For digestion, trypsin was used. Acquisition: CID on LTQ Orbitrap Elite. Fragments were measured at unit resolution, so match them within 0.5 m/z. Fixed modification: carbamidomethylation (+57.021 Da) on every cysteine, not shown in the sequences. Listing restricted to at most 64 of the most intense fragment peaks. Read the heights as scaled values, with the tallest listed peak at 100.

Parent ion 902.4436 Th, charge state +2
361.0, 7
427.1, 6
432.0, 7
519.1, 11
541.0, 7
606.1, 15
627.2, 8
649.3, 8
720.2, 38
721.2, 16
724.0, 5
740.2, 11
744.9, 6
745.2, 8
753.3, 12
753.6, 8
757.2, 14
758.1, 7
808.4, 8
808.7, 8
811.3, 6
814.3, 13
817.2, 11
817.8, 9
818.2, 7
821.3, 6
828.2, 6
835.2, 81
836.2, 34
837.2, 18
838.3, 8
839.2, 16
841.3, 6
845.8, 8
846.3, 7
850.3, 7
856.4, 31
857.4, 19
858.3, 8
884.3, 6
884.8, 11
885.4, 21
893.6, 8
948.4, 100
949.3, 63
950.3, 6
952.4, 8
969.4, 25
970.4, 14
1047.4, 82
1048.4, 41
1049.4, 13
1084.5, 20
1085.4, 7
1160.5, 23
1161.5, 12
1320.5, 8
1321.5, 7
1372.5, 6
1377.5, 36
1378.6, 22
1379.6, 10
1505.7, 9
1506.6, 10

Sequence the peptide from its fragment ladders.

At charge 2+, a precursor m/z of 902.4436 gives a neutral mass of 1802.873 Da.

y series (read from the C-terminus; start 19.018, water plus a proton):
y2 361.0: +342.0 = maybe R + W; order not shown
y3 432.0: +71.0 = A
y4 519.1: +87.1 = S
y5 606.1: +87.0 = S
y6 720.2: +114.1 = N
y7 835.2: +115.0 = D
y8 948.4: +113.2 = L/I
y9 1047.4: +99.0 = V
y10 1160.5: +113.1 = L/I
y11 1320.5: +160.0 = C(+57.02)
y12 1377.5: +57.0 = G
y13 1505.7: +128.2 = K/Q
Remainder from the last y ion to MH+: 298.2 = a stretch of undetermined residues

b series, read from the N-terminus, starting from a proton (1.007):
b 427.1: +426.1 = a stretch of undetermined residues
b 757.2: +330.1 = a stretch of undetermined residues
b 856.4: +99.2 = V
b 969.4: +113.0 = L/I
b 1084.5: +115.1 = D
b 1372.5: +288.0 = maybe C(+57.02) + K/Q; order not shown
What is left from the last b ion to MH+ less water: 413.4 = a stretch of undetermined residues

Result: {298.2}(K/Q)GCLVLDNSSA{342.0}, incomplete where a mass is shown. Read L as L or I.

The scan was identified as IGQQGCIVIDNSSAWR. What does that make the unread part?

IGQ weighs 298.164, for the gap of 298.2.
WR weighs 342.180, for the gap of 342.0.
The peptide's calculated mass is 1802.873 Da.

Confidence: 99%
Peaks accounted for:
y2: 361.0
y3: 432.0
y4: 519.1
y5: 606.1
y6: 720.2
y7: 835.2
y8: 948.4
y9: 1047.4
y10: 1160.5
y11: 1320.5
y12: 1377.5
y13: 1505.7
y13 2+: 753.3
y14 2+: 817.8
y15 2+: 845.8
b4: 427.1
b7: 757.2
b8: 856.4
b9: 969.4
b10: 1084.5
b13: 1372.5
y14-H2O 2+: 808.4
b6-NH3: 627.2
b7-NH3: 740.2
b8-NH3: 839.2
b9-NH3: 952.4
a8: 828.2
y6 13C: 721.2
b7 13C: 758.1
y7 13C: 836.2
b8 13C: 857.4
y8 13C: 949.3
b9 13C: 970.4
y9 13C: 1048.4
b10 13C: 1085.4
y10 13C: 1161.5
y11 13C: 1321.5
y12 13C: 1378.6
y13 13C: 1506.6